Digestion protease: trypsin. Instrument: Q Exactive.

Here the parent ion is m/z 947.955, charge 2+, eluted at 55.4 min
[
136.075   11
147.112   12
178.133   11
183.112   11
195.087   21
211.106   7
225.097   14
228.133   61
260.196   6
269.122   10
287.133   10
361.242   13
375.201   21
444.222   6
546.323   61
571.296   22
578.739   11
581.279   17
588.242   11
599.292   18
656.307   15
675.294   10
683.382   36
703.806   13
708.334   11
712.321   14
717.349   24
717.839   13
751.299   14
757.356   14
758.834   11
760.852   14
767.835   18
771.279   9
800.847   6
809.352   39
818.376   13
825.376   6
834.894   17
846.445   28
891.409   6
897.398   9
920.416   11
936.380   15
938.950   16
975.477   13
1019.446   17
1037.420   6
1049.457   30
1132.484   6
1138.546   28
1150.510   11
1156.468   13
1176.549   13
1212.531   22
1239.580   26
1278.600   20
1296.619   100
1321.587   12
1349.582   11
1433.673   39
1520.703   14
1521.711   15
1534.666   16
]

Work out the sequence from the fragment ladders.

The 2+ precursor ion, m/z 947.955, has neutral mass 1893.895 Da.

y ladder from the C-terminus, baseline water + proton = 19.018:
y1 147.112: +128.094 = K
y2 260.196: +113.084 = L/I
y3 361.242: +101.046 = T
y5 546.323: +185.081 = a gap (could be A + N, or G + Q, in either order)
y6 683.382: +137.059 = H
y7 846.445: +163.063 = Y
y8 975.477: +129.032 = E
y9 1138.546: +163.069 = Y
y10 1239.580: +101.034 = T
y11 1296.619: +57.039 = G
y12 1433.673: +137.054 = H
y13 1520.703: +87.030 = S
Taking the last y ion from MH+ leaves 374.20 = an unresolved gap

Series: b; read from: N-terminus; start: a proton (1.007):
b2 228.133: +227.126 = a gap (could be A + R, or L/I + N, or Q + V, in either order)
b3 375.201: +147.068 = F
b5 599.292: +224.091 = a gap (could be H + S, in either order)
b6 656.307: +57.015 = G
b7 757.356: +101.049 = T
b8 920.416: +163.060 = Y
b9 1049.457: +129.041 = E
b10 1212.531: +163.074 = Y
b11 1349.582: +137.051 = H
b13 1534.666: +185.084 = a gap (could be A + N, or G + Q, in either order)
Difference between MH+ less water and the last b ion: 342.23 = an unresolved gap

What the steps support is <gap 227.126>FSHGTYEYH<gap 185.084>TLK; they leave the rest open. Mass does not tell L from I, so L stands for either.

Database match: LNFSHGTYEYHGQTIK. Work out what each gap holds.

227.126 = LN (calculated 227.127)
185.084 = GQ (calculated 185.080)
The whole peptide comes to 1893.901 Da, against 1893.895 measured.

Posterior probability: 0.99
Marked peaks: y11+ = 1296.619 | b2+ = 228.133 | y5+ = 546.323 | y12+ = 1433.673 | b14-H2O++ = 809.352 | y6+ = 683.382 | b9+ = 1049.457 | y7+ = 846.445 | y9+ = 1138.546 | y10+ = 1239.580 | y12++ = 717.349 | a5+ = 571.296 | b10+ = 1212.531 | int. HG = 195.087 | b3+ = 375.201 | y11-H2O+ = 1278.600 | b13++ = 767.835 | b5+ = 599.292 | b5-H2O+ = 581.279 | prec-H2O++ = 938.950 | b13+ = 1534.666 | b6+ = 656.307 | y13+ iso1 = 1521.711 | y13+ = 1520.703 | b7+ = 757.356 | y13++ = 760.852 | int. SH = 225.097 | y8+ = 975.477 | y3+ = 361.242 | b12++ = 703.806 | y1+ = 147.112 | a11+ = 1321.587 | Y immonium = 136.075 | y12-H2O++ = 708.334 | b13-H2O++ = 758.834 | b8+ = 920.416 | b11+ = 1349.582 | int. GQT-H2O = 269.122 | b11++ = 675.294 | int. GQT = 287.133 | b2-NH3+ = 211.106 | y15++ = 891.409 | b4-H2O+ = 444.222 | y2+ = 260.196 | y14-H2O++ = 825.376